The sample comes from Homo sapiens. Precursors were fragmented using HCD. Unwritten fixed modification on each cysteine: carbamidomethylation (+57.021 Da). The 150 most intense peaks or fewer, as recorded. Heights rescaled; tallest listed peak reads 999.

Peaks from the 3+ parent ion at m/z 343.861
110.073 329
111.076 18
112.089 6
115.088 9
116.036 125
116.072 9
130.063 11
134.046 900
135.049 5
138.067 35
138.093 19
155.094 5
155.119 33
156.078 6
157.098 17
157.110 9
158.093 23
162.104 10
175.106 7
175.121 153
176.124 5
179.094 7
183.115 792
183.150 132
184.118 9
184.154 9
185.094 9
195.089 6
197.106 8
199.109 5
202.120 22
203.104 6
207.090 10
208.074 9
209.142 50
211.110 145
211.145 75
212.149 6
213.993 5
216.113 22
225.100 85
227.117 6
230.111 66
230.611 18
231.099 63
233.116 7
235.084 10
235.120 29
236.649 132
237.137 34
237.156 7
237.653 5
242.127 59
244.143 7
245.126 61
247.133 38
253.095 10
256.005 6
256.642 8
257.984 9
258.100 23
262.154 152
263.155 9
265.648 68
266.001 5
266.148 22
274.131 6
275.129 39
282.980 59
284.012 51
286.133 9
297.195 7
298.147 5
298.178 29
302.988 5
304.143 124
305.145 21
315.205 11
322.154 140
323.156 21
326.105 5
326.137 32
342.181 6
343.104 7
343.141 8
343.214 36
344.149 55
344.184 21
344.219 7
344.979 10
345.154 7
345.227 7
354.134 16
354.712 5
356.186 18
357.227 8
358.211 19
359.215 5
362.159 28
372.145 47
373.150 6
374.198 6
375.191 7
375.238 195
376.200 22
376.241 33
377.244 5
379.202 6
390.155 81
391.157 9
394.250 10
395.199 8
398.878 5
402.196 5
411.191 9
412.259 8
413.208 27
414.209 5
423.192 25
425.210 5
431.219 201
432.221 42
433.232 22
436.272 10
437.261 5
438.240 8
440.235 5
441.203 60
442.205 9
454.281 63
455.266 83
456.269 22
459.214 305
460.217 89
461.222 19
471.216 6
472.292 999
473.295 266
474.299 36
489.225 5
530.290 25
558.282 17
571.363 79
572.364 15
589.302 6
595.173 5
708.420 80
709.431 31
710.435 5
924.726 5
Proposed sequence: PSHHVPLSR (very strong, 99%)
PTMs: none
Molecular formula: C45H72N16O12
Monoisotopic mass: 1028.5516 Da
Share of listed intensity explained: 58%
Precursor neutral mass: 1028.561 Da
Order not fixed by the main ion series: P1-S2
Fragment ions:
175.121  y1
262.154  y2
375.238  y3
472.292  y4
236.649  y4++
571.363  y5
708.420  y6
354.712  y6++
185.094  b2
322.154  b3
459.214  b4
230.111  b4++
558.282  b5
157.110  y1-H2O
158.093  y1-NH3
244.143  y2-H2O
245.126  y2-NH3
357.227  y3-H2O
358.211  y3-NH3
454.281  y4-H2O
455.266  y4-NH3
304.143  b3-H2O
441.203  b4-H2O
157.098  a2
431.219  a4
530.290  a5
183.150  int PL-CO
197.106  int SH-CO
207.090  int SH-H2O
209.142  int HV-CO
211.145  int PL
225.100  int SH
237.137  int HV
247.133  int HH-CO
275.129  int HH
298.178  int PLS
344.149  int SHH-H2O
362.159  int SHH
374.198  int HHV
110.073  imm. H
112.089  imm. R-NH3
111.076  imm. H M+1
176.124  y1 M+1
184.154  int PL-CO M+1
212.149  int PL M+1
230.611  b4++ M+1
263.155  y2 M+1
305.145  b3-H2O M+1
323.156  b3 M+1
359.215  y3-NH3 M+1
376.241  y3 M+1
377.244  y3 M+2
432.221  a4 M+1
442.205  b4-H2O M+1
456.269  y4-NH3 M+1
460.217  b4 M+1
461.222  b4 M+2
473.295  y4 M+1
474.299  y4 M+2
572.364  y5 M+1